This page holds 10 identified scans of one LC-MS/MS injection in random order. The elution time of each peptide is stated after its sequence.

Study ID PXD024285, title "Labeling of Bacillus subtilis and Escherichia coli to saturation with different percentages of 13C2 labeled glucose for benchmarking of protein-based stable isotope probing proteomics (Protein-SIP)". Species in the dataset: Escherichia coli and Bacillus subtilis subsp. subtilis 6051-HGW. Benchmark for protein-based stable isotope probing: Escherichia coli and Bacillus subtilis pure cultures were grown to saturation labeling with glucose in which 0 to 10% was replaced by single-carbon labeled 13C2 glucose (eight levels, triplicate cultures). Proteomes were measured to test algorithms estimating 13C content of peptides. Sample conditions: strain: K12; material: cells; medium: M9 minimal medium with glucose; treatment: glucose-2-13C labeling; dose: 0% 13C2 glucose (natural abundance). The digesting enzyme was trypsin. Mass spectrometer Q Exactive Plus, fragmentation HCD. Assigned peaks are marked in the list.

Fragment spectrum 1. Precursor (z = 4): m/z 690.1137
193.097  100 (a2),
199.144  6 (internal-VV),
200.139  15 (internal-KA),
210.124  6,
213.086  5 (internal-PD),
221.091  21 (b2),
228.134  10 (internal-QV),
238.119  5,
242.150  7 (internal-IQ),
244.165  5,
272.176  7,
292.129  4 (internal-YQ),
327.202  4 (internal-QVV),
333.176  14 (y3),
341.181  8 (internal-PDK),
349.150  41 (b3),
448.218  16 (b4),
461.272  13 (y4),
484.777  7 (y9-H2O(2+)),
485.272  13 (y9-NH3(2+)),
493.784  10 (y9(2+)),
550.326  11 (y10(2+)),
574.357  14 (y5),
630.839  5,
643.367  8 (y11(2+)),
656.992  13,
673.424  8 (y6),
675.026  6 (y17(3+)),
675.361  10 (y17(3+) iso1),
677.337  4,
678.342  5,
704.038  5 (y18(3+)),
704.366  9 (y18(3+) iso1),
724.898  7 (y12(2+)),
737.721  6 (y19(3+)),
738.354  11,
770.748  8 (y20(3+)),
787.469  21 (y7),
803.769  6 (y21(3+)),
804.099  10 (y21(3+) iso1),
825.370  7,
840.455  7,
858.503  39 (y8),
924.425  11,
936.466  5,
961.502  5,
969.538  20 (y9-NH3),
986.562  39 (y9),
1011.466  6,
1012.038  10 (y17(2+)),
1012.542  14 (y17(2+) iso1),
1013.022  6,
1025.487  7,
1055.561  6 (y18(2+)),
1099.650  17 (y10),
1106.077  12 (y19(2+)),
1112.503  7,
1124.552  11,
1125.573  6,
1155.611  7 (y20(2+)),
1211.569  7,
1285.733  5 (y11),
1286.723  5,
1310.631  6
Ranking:
* GYQVVTSPDKAYYWIQANVLKADK - confident
Elution time: 123.0 minutes

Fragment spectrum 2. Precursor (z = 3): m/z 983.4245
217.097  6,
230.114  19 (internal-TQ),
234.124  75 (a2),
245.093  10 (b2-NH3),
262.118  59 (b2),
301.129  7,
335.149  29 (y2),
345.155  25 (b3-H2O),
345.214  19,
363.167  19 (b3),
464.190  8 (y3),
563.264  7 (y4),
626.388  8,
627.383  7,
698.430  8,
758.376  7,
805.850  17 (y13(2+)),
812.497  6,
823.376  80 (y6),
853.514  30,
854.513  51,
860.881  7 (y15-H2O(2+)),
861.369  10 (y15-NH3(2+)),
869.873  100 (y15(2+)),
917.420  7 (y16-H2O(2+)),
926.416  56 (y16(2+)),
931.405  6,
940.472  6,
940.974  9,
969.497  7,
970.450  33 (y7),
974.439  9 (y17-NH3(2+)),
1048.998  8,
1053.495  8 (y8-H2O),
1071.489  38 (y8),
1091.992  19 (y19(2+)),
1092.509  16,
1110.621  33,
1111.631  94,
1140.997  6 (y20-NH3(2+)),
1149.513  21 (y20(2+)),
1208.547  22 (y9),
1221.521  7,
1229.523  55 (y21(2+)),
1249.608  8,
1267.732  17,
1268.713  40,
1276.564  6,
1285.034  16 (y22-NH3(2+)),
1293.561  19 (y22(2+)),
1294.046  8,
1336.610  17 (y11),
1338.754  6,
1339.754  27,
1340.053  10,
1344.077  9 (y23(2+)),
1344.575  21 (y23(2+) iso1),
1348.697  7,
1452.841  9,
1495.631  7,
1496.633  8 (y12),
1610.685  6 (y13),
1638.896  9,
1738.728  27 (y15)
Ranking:
* NFTQC[+57.0215]DSMLIGANC[+57.0215]GAHTFPYVEC[+57.0215]R - confident
Elution time: 118.5 minutes

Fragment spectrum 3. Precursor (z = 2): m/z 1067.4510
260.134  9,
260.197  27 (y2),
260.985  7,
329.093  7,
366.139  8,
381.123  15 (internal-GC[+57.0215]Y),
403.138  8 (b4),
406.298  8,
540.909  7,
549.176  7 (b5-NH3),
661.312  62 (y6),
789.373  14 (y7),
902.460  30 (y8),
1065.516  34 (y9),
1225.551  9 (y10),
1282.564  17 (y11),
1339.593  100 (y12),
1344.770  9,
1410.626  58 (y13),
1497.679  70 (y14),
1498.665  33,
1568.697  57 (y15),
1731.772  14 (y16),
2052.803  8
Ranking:
* GQGC[+57.0215]YASAGGC[+57.0215]YLQGNDDLK - confident
Elution time: 70.8 minutes

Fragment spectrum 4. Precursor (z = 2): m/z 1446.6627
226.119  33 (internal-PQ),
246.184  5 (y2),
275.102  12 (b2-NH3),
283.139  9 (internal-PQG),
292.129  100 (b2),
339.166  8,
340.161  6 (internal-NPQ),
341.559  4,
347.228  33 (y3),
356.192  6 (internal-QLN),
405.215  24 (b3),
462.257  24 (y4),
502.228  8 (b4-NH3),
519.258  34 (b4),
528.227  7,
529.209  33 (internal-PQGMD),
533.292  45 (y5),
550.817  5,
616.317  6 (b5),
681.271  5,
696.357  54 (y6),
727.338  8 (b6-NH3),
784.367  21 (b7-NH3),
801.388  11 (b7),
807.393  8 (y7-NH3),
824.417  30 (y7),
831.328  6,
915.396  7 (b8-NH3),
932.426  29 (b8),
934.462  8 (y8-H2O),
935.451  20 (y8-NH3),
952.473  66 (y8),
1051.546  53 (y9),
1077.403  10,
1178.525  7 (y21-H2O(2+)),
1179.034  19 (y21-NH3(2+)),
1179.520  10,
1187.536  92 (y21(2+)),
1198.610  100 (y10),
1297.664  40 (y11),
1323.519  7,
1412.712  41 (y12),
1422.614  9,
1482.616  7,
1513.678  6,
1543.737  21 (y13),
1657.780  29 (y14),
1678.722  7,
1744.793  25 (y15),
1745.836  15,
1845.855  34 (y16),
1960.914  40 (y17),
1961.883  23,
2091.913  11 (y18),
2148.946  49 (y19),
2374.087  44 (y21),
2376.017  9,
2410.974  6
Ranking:
* YQLNPQGMDTSNMDVFVQQYADTVK - confident
Elution time: 117.7 minutes

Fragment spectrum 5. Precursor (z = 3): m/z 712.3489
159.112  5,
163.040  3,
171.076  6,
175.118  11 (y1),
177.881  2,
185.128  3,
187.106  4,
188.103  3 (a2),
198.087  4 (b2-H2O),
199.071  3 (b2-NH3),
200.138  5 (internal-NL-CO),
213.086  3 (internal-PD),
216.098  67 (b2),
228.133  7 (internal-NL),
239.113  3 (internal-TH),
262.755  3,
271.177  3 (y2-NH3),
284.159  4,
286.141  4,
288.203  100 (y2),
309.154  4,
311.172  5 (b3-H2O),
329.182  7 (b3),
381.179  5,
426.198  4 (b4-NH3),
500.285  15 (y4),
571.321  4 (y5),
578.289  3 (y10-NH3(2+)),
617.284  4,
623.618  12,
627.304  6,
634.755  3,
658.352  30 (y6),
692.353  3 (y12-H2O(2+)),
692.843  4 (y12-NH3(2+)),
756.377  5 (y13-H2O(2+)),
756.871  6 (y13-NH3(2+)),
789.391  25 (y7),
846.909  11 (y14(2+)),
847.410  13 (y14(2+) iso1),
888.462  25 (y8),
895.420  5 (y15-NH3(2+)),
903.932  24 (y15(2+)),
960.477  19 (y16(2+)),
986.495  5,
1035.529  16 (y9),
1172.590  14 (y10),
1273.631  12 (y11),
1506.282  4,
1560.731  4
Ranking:
* TNLNYQQTHFVMSAPDIR - confident
Elution time: 113.5 minutes

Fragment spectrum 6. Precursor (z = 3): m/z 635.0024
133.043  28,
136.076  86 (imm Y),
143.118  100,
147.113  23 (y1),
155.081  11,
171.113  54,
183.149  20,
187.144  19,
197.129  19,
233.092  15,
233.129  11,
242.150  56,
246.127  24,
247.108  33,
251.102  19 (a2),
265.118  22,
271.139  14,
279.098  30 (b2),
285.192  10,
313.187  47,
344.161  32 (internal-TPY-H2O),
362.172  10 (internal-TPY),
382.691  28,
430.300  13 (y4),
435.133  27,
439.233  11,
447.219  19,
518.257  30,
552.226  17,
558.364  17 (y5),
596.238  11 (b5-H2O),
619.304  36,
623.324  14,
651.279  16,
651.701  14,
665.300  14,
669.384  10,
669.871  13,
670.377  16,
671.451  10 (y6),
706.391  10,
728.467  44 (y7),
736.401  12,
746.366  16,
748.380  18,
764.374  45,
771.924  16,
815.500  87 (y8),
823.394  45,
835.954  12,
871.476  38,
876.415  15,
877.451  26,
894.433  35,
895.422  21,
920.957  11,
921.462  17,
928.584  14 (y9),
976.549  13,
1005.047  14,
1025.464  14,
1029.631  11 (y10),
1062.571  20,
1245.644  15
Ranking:
* YDFSTPYTISGIQALVK - confident
Apparently also in the isolation window: AVAAVNGPIAQALIGKDAKDQAGIDK [z=4] - b2 171.113, b3 242.150, b4 313.187, y7 746.366, y12 1245.644
Elution time: 120.7 minutes

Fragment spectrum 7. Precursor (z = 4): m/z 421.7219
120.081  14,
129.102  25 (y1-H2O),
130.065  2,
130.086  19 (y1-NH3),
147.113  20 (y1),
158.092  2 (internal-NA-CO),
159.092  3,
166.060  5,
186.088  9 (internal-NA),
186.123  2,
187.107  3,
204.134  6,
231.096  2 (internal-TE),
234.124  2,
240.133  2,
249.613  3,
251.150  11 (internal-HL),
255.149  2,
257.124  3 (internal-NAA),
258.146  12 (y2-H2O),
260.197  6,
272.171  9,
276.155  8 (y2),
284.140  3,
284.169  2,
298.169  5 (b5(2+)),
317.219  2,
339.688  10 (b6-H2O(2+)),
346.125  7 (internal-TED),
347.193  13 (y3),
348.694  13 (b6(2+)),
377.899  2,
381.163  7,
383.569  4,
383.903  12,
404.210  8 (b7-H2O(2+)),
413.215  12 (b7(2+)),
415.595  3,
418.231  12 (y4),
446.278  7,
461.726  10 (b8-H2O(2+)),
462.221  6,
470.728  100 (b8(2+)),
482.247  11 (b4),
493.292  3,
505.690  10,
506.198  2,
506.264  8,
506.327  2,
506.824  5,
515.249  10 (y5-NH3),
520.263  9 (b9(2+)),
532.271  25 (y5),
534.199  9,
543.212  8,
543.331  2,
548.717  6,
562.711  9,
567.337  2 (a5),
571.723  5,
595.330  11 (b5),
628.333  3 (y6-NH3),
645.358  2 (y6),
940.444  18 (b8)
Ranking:
* SRTHLTEDVINAAEK - confident
Elution time: 119.4 minutes

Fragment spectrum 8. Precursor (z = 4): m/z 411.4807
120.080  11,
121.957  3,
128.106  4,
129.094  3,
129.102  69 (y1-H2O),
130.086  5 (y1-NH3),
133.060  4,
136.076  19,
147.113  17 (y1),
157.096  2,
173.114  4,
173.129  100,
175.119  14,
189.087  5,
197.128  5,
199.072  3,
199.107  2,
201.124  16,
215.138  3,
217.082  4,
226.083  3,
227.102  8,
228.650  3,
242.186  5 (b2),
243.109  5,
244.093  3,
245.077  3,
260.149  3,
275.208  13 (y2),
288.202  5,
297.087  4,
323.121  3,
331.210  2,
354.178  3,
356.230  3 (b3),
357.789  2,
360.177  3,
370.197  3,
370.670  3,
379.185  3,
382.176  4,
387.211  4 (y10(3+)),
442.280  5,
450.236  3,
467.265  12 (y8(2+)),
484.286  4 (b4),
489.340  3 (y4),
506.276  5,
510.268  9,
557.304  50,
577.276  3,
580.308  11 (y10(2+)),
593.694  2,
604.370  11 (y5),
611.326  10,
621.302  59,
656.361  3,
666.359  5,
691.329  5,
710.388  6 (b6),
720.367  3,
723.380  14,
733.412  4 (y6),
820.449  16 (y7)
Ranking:
* LKNQPELSEDTIKK - confident
Elution time: 51.3 minutes

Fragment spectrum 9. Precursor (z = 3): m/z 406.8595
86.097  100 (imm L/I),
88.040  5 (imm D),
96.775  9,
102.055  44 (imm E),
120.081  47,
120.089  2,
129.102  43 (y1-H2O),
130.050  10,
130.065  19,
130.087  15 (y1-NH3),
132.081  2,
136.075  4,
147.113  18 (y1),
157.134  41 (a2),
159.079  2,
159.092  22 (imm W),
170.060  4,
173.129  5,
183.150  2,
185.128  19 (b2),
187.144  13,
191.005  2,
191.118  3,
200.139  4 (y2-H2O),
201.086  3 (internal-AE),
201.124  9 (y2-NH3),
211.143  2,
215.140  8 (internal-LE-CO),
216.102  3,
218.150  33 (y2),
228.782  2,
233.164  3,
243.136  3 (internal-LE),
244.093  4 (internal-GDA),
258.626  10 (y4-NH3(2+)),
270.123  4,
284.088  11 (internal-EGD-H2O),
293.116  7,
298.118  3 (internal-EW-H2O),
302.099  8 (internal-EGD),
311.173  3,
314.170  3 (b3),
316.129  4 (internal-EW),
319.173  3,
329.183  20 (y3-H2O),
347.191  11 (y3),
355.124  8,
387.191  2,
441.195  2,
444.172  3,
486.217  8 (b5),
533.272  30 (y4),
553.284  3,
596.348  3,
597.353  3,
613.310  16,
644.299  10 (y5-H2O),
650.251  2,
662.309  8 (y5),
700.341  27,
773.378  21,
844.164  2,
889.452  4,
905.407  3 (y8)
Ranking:
* ALEGDAEWEAK - confident
Elution time: 63.8 minutes

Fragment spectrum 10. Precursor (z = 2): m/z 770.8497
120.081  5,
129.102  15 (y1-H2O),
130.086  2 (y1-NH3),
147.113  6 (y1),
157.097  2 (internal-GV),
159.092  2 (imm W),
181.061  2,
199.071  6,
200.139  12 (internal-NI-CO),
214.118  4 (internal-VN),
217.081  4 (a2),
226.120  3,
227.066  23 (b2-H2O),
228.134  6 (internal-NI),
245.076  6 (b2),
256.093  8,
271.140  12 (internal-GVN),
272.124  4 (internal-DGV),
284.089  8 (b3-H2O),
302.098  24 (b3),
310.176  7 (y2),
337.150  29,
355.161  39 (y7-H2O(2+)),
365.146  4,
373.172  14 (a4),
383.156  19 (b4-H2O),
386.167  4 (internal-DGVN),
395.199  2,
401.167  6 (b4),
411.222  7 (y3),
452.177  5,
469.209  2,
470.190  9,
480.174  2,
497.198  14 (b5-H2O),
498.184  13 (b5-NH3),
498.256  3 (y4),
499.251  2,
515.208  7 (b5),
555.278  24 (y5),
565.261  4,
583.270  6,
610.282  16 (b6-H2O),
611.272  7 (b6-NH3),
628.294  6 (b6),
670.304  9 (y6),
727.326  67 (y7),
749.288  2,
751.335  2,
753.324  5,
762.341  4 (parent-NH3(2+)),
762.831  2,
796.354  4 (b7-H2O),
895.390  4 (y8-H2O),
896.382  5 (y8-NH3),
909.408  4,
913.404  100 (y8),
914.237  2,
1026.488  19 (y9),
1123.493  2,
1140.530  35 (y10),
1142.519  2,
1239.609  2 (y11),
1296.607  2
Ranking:
* EDGVNIWGDGSTYK - confident
Elution time: 81.5 minutes